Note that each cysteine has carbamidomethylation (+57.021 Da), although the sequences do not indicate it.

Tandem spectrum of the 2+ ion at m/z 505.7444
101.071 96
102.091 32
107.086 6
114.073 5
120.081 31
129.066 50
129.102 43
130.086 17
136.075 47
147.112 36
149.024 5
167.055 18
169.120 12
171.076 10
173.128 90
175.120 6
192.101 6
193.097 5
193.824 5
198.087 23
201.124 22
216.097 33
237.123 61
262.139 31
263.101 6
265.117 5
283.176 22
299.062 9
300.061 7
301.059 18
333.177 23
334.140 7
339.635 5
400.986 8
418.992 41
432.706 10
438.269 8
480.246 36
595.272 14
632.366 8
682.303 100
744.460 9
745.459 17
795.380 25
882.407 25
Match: GASLSDFADK, 0.99
Monoisotopic mass: 1009.4716 Da
Intensity explained: 66%
Observed mass: 1009.474 Da
Stretches of unproven order: G1-A2
Ion assignments: 147.112 = y1, 262.139 = y2, 333.177 = y3, 480.246 = y4, 595.272 = y5, 682.303 = y6, 795.380 = y7, 882.407 = y8, 129.066 = b2, 216.097 = b3, 129.102 = y1-H2O, 130.086 = y1-NH3, 432.706 = y8-H2O(2+), 198.087 = b3-H2O, 101.071 = a2, 173.128 = internal-SL-CO, 201.124 = internal-SL, 263.101 = internal-DF, 334.140 = internal-DFA, 120.081 = imm(F)

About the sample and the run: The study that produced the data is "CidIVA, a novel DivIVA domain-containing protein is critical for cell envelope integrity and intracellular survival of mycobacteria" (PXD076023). Sample details: organism: Mycobacterium smegmatis; material: cell lysate immunoprecipitate; treatment: anti-FLAG pull-down; time: 12 h growth. Cleavage enzyme: trypsin. Acquisition details: instrument orbitrap, fragmentation HCD.